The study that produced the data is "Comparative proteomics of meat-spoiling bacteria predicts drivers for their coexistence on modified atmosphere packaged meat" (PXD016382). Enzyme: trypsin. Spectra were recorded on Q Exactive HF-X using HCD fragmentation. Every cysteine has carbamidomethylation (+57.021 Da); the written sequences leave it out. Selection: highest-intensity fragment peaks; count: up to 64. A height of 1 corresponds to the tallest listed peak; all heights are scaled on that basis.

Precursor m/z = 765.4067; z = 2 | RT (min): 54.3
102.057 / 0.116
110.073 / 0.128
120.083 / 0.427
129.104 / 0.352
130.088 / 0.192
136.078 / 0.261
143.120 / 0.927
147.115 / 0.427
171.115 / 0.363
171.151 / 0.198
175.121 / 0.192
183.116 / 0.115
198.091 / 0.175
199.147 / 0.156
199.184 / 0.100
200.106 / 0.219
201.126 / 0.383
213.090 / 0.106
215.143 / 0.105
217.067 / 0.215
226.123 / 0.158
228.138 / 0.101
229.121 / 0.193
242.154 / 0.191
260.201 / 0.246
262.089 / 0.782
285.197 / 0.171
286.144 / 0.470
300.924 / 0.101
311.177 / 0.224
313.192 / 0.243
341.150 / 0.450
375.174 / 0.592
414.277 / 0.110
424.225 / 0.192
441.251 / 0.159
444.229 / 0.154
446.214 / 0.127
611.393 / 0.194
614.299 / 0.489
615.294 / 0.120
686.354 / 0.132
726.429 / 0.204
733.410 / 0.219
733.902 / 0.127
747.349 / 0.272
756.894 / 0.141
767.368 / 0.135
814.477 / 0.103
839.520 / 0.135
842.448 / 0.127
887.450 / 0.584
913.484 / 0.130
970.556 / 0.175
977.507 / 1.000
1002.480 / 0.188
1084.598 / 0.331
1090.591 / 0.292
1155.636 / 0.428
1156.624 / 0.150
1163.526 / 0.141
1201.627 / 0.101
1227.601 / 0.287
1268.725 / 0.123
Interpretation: M[Oxidation]NLANMIDHTLLK
How sure: confident, 99%
Close rivals: n/a
Calculated mass: 1528.7742 Da
Error: +16.1 ppm
Bonds covered: 8 of 12
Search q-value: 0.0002
Source protein: Deoxyribose-phosphate aldolase (deoC, A0A1D2K9D2)
Precursor neutral mass: 1528.799 Da
Order not fixed by the main ion series: M1-N2, M6-I7, H9-L11
Assigned peaks: Imm-H = 110.07 | y1-H2O = 129.10 | y1-NH3 = 130.09 | y1 = 147.12 | b2-CH4SO = 198.09 | y2 = 260.20 | b2 = 262.09 | b3-CH4SO = 311.18 | b3 = 375.17 | b4 = 446.21 | y5 = 611.39 | y6 = 726.43 | precursor-CH4SO^2+ = 733.41 | precursor-NH3^2+ = 756.89 | y8 = 970.56 | y9 = 1084.60 | y10 = 1155.64 | y11 = 1268.73